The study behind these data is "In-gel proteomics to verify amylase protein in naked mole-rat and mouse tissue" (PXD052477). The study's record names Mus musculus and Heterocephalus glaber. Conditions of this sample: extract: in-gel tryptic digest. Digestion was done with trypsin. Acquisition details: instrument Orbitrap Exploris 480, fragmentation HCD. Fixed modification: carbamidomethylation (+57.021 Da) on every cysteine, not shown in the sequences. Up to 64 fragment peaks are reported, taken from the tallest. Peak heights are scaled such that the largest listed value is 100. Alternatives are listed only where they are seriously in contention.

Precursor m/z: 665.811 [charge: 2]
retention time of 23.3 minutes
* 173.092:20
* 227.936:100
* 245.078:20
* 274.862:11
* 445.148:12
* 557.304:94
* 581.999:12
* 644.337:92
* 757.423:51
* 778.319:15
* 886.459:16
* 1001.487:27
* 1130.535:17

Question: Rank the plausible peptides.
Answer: EAEDELSPSTPR
Chance of being right: 99%

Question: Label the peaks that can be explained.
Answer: 173.09 = a2 | 245.08 = int. ED | 445.15 = b4 | 557.30 = y5 | 644.34 = y6 | 757.42 = y7 | 886.46 = y8 | 1001.49 = y9 | 1130.54 = y10

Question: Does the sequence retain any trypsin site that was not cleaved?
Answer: It has none.